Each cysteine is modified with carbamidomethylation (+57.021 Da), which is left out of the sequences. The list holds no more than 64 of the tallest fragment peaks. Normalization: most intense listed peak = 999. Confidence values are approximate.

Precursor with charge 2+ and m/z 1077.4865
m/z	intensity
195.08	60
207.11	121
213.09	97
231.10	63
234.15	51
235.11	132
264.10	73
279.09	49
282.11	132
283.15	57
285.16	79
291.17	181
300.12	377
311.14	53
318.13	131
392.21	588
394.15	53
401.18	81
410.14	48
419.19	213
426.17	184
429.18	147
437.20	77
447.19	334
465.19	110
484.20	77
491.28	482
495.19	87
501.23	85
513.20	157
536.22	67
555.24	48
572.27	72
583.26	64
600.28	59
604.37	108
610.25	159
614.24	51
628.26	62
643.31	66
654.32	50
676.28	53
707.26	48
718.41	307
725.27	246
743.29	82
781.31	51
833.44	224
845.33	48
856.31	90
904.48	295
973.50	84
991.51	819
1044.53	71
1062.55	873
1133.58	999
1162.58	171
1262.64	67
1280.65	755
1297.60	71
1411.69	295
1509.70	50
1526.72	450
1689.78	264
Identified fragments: 207.11 (internal SF-CO); 213.09 (b2-H2O); 231.10 (b2); 234.15 (y2); 235.11 (internal SF); 283.15 (internal FY-CO); 291.17 (y3); 300.12 (b3-H2O); 311.14 (internal FY); 318.13 (b3); 392.21 (y4); 410.14 (internal YDM); 426.17 (internal FYD); 447.19 (b4-H2O); 491.28 (y5); 513.20 (internal SFYD); 604.37 (y6); 610.25 (b5-H2O); 718.41 (y7); 725.27 (b6-H2O); 743.29 (b6); 833.44 (y8); 856.31 (b7-H2O); 904.48 (y9); 973.50 (y10-H2O); 991.51 (y10); 1044.53 (y11-H2O); 1062.55 (y11); 1133.58 (y12); 1262.64 (y13-H2O); 1280.65 (y13); 1411.69 (y14); 1509.70 (y15-NH3); 1526.72 (y15); 1689.78 (y16)
ID: ETSFYDMFAASADNIVTGSK
Match probability: 0.99
PTMs: none
Molecular formula: C94H140N22O34S
Theoretical neutral mass: 2152.9623 Da
Error: -1.8 ppm
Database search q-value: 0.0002
Protein match: Pit accessory protein (SRIMR7_16815, A0ABY3Z185)
Residues: 9-28
Species: Streptomyces rimosus
Observed mass: 2152.958 Da
Order not shown by the fragments: E1-T2, S19-K20

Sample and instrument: In terms of species, the sample is from Streptomyces rimosus subsp. rimosus. Experimental condition: material: cells. Digestion enzyme: trypsin. Note that the instrument was Q Exactive HF. Fragment peaks have been charge-reduced to 1+ wherever their charge could be determined.